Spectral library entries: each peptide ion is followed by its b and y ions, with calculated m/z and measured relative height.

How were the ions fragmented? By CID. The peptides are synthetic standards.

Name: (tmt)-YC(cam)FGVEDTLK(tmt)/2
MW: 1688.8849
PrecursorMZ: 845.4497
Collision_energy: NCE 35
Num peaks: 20
376.2757 599 y1
393.2336 176 b1
489.3598 71 y2
553.2642 129 b2
569.3213 12 y8 2+
590.4075 999 y3
649.3366 24 y9 2+
700.3326 212 b3
705.4344 282 y4
757.3541 235 b4
834.4770 294 y5
856.4225 176 b5
933.5454 82 y6
985.4651 200 b6
990.5669 306 y7
1100.4921 893 b7
1137.6353 294 y8
1201.5397 118 b8
1297.6660 317 y9
1314.6238 317 b9

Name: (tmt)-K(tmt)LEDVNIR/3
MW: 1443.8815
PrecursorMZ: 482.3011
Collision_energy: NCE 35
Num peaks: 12
175.1190 80 y1
288.2030 18 y2
402.2459 18 y3
472.7945 999 b4 2+
501.3144 446 y4
522.3287 116 b5 2+
579.3502 892 b6 2+
587.4281 9 b1
616.3413 71 y5
635.8922 410 b7 2+
745.3839 27 y6
858.4680 36 y7

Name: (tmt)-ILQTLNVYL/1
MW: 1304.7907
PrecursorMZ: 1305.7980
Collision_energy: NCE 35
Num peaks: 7
456.3383 50 b2
584.3969 120 b3
685.4446 130 b4
798.5287 210 b5
912.5716 559 b6
1011.6400 999 b7
1174.7034 460 b8

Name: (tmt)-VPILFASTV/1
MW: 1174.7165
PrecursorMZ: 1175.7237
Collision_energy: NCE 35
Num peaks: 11
329.2386 70 b1
426.2914 30 b2
524.2715 40 y5
539.3754 290 b3
637.3555 20 y6
652.4595 609 b4
799.5280 859 b5
847.4924 529 y8
870.5651 999 b6
957.5970 739 b7
1058.6448 430 b8

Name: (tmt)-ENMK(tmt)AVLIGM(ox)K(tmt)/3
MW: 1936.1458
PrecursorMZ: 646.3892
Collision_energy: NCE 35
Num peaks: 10
376.2757 125 y1
481.2807 125 b4 2+
516.7993 749 b5 2+
566.3334 749 b6 2+
580.3326 375 y3
622.8755 749 b7 2+
679.4175 999 b8 2+
693.4167 250 y4
707.9282 375 b9 2+
806.5007 125 y5

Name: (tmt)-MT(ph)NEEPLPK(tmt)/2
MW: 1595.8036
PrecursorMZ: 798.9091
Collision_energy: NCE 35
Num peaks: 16
361.2107 91 b1
376.2757 242 y1
471.2789 182 y6 2+
473.3285 999 y2
542.2247 121 b2
586.4125 61 y3
656.2676 121 b3
683.4653 908 y4
785.3102 272 b4
812.5079 121 y5
914.3528 696 b5
941.5505 121 y6
1011.4056 30 b6
1055.5934 726 y7
1124.4896 333 b7
1221.5424 30 b8

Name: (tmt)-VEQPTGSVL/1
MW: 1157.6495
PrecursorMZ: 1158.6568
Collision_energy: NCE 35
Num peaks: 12
329.2386 50 b1
458.2812 509 b2
476.2715 90 y5
573.3243 130 y6
586.3398 999 b3
683.3926 110 b4
701.3828 40 y7
784.4402 160 b5
830.4254 10 y8
841.4617 140 b6
928.4937 410 b7
1027.5621 280 b8

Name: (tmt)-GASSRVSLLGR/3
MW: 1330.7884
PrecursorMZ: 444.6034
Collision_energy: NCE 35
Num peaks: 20
173.1159 48 y3 2+
175.1190 177 y1
232.1404 81 y2
287.1917 32 b1
322.7081 16 y6 2+
345.2245 951 y3
358.2288 193 b2
394.2348 64 b6 2+
400.7587 32 y7 2+
437.7508 48 b7 2+
458.3085 210 y4
487.7907 32 y9 2+
494.2929 306 b8 2+
523.3093 64 y10 2+
532.2928 161 b4
545.3406 612 y5
550.8349 822 b9 2+
579.3456 999 b10 2+
644.4090 532 y6
987.5784 16 b8

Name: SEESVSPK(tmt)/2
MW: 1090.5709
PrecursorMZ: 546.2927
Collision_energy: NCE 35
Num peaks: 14
217.0819 30 b2
346.1245 60 b3
376.2757 140 y1
433.1565 60 b4
438.2554 120 y6 2+
473.3285 639 y2
502.7767 90 y7 2+
532.2249 440 b5
560.3605 999 y3
619.2570 250 b6
659.4290 60 y4
716.3098 10 b7
746.4610 50 y5
875.5035 20 y6